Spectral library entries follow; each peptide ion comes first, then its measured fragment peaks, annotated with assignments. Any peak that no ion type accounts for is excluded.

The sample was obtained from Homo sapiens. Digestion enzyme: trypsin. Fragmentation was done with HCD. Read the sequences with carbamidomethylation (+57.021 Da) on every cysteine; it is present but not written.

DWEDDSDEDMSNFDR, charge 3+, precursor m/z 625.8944
mz 120.082 intens 8 immonium F
mz 159.092 intens 4 immonium W
mz 175.120 intens 27 y1
mz 185.057 intens 7 int(DS-H2O)
mz 202.083 intens 6 int(SN)
mz 203.067 intens 6 int(DS)
mz 217.083 intens 4 int(ED-CO)
mz 219.081 intens 8 int(MS)
mz 227.067 intens 8 int(ED-H2O)
mz 231.062 intens 4 int(DD)
mz 245.077 intens 13 int(ED)
mz 274.120 intens 42 a2
mz 284.105 intens 14 b2-H2O
mz 290.147 intens 10 y2
mz 302.115 intens 35 b2
mz 318.094 intens 4 int(DDS)
mz 342.094 intens 13 int(EDD-H2O)
mz 360.105 intens 6 int(EDD)
mz 431.158 intens 11 b3
mz 433.121 intens 4 int(DDSD)
mz 437.216 intens 23 y3
mz 447.139 intens 7 int(EDDS)
mz 534.233 intens 6 y4-NH3
mz 546.185 intens 8 b4
mz 551.259 intens 37 y4
mz 621.265 intens 7 y5-NH3
mz 638.292 intens 100 y5
mz 661.213 intens 8 b5
mz 748.244 intens 7 b6
mz 752.312 intens 4 y6-NH3
mz 769.333 intens 33 y6
mz 863.267 intens 6 b7
mz 866.356 intens 4 y7-H2O
mz 867.338 intens 4 y7-NH3
mz 884.359 intens 25 y7
mz 995.389 intens 5 y8-H2O
mz 1013.398 intens 6 y8
mz 1107.351 intens 5 b9
Assignment confidence: 0.99